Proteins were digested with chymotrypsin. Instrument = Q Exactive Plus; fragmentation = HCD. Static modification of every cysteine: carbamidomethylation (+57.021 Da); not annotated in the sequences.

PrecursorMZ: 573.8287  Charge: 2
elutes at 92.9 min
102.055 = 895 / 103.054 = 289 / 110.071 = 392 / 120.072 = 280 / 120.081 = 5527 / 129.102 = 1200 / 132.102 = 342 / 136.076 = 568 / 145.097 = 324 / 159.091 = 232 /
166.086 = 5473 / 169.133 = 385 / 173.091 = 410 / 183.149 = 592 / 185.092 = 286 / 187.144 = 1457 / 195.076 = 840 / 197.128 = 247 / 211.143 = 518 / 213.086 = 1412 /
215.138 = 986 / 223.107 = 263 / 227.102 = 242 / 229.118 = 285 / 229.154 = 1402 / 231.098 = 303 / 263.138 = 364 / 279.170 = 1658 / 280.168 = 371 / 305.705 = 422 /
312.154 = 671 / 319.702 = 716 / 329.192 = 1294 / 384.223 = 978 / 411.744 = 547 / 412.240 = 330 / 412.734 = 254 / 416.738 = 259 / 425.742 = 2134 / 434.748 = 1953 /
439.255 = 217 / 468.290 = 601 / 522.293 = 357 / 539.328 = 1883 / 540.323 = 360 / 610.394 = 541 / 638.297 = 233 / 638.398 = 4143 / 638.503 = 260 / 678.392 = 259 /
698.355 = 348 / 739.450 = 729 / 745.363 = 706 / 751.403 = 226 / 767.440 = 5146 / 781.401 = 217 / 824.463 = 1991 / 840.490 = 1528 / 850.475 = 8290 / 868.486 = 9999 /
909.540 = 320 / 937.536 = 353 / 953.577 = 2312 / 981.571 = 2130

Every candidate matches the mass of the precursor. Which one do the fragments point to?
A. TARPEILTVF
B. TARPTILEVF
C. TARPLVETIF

TARPLVETIF, labeled C. b and y ions that find a matching peak: 4 for A, 4 for B and 12 for C.

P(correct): 0.99
Peak assignments:
mz,ion
868.49,b8
850.48,b8-H2O
120.08,Imm-F
166.09,y1
767.44,b7
638.40,b6
953.58,a9
425.74,b8-H2O++
981.57,b9
434.75,b8++
539.33,b5
279.17,y2
840.49,a8
187.14,internal TI-CO
213.09,internal ET-H2O
329.19,b3
215.14,internal TI
384.22,b7++
102.06,Imm-E
739.45,a7
319.70,b6++
183.15,internal PL-CO
211.14,internal PL
173.09,b2
145.10,a2
231.10,internal ET
229.12,internal VE
197.13,internal TI-H2O
439.26,internal PLVE